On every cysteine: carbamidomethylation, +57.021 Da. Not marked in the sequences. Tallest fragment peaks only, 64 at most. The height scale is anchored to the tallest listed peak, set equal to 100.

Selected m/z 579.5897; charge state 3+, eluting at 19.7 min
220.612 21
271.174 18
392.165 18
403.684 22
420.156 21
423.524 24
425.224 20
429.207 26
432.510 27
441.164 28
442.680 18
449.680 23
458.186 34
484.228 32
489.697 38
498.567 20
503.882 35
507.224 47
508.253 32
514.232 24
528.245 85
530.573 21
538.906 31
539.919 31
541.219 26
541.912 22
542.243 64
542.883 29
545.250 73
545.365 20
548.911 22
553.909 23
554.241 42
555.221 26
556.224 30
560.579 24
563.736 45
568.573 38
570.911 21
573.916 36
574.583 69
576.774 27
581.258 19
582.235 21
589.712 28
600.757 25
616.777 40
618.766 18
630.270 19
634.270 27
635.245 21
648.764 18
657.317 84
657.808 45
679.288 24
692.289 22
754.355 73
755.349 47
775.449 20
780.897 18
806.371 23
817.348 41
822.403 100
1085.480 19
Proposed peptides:
  NDGHYRGDPNWFMK [strong, 90%]
PTMs: none | Chemical formula: C77H105N23O22S | Monoisotopic mass: 1735.7525 Da | Error: -3.0 ppm | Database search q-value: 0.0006 | Measured neutral mass: 1735.747 Da
Assigned peaks: 425.224 -> y3 | 822.403 -> y6 | 657.317 -> y10^2 | 484.228 -> y11^3 | 754.355 -> y12^2 | 458.186 -> b8^2 | 563.736 -> b10^2 | 392.165 -> b7-NH3^2 | 449.680 -> b8-NH3^2 | 555.221 -> b10-NH3^2 | 573.916 -> prec-NH3^3 | 545.250 -> PNWF internal

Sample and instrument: Organism of origin: Ovis aries. The proteins underwent trypsin digestion. Run on timsTOF Pro.